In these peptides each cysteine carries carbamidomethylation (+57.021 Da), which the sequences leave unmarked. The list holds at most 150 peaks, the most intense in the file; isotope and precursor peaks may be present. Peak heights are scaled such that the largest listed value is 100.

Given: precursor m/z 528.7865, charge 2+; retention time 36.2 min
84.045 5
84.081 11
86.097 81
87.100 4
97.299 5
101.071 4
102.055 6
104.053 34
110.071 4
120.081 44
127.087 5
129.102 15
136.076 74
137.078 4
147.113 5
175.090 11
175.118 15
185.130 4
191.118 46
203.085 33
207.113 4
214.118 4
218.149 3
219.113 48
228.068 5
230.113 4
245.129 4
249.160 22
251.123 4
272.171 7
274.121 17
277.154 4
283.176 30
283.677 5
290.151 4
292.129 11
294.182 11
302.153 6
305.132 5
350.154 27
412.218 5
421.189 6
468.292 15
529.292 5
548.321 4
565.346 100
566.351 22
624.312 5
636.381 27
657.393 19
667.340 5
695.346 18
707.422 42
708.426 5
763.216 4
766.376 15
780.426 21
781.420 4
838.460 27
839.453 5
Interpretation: AFMAAPPVPR
Probability: 99%
Explained intensity: 58% | Backbone bonds with an ion: 7 of 9 | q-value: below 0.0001 | Source protein: Aminopeptidase (CCNA_02588, A0A0H3CB14) | Stretches of unproven order: A1-F2, P7-V8
Marked peaks:
y5: 565.346
b2: 219.113
a2: 191.118
imm F: 120.081
y7: 707.422
imm M: 104.053
internal-MA: 203.085
y5^2: 283.176
b3: 350.154
y6: 636.381
y8: 838.460
y5+i: 566.351
internal-MAA: 274.121
y1: 175.118
y4: 468.292
internal-MA-CO: 175.090
internal-PPV: 294.182
y2: 272.171
b4: 421.189
y5^2+i: 283.677
y7+i: 708.426
y5-NH3: 548.321

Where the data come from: Species: Caulobacter vibrioides. Sample details: strain: NA1000 derivative; material: cells; extract: anti-FLAG co-immunoprecipitation after formaldehyde crosslinking. Digestion protease: trypsin. The spectra come from Q Exactive Plus, and fragmentation was by HCD.